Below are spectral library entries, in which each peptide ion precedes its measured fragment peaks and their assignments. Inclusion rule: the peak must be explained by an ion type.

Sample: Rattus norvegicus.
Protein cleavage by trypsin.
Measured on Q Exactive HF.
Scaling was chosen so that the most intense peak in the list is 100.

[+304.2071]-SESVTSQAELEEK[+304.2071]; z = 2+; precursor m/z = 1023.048
305.215 33 cleaved tag
392.246 29 b1
451.320 84 y1
493.295 9 a2
521.289 44 b2
580.362 63 y2
608.321 61 b3
679.394 28 a4
689.380 18 b4-H2O
691.395 10 y3-H2O
707.390 88 b4
709.405 67 y3
790.430 10 b5-H2O
808.438 72 b5
822.489 73 y4
877.459 19 b6-H2O
895.470 39 b6
933.519 8 y5-H2O
951.532 46 y5
1005.518 32 b7-H2O
1094.566 56 b8
1133.601 8 y7-NH3
1150.630 27 y7
1195.613 9 a9
1223.608 100 b9
1237.661 56 y8
1320.698 8 y9-H2O
1336.693 46 b10
1338.708 78 y9
1437.774 20 y10
1465.736 57 b11
1524.808 30 y11
1594.778 43 b12
1653.850 12 y12
Estimated probability: 0.99

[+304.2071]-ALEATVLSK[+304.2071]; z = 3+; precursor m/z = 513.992
173.128 7 int. TV-CO
201.123 4 int. TV
305.214 8 cleaved tag
348.256 2 a1
376.252 18 b1
451.320 39 y1
461.341 2 a2
489.335 34 b2
520.340 2 y2-H2O
538.352 94 y2
590.382 3 a3
618.378 68 b3
633.426 5 y3-H2O
651.436 49 y3
661.421 2 a4
689.415 52 b4
750.504 7 y4
762.468 7 a5
772.452 100 b5-H2O
790.463 60 b5
861.536 2 a6
871.520 12 b6-H2O
889.531 10 b6
Estimated probability: 0.99

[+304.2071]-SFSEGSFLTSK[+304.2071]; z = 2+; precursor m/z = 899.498
120.081 3 immonium F
305.215 11 cleaved tag
392.247 15 b1
451.320 16 y1
538.352 15 y2
539.315 7 b2
626.347 6 b3
639.400 16 y3
752.484 11 y4
755.387 13 b4
812.410 10 b5
1028.502 7 b7-H2O
1043.606 11 y7
1046.511 16 b7
1131.604 3 a8
1159.596 18 b8
1172.649 4 y8
1242.636 3 b9-H2O
1259.681 6 y9
1260.645 9 b9
1347.677 4 b10
1406.750 5 y10
1797.985 100 precursor
Estimated probability: 0.99

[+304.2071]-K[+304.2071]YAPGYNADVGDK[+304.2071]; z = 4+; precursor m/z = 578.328
136.076 22 immonium Y
305.215 40 cleaved tag
451.320 46 y1
566.347 18 y2
623.369 100 y3
722.437 31 y4
837.464 27 y5
908.500 7 y6
1288.759 7 b6
1402.799 5 b7
1588.863 13 b9
Estimated probability: 0.99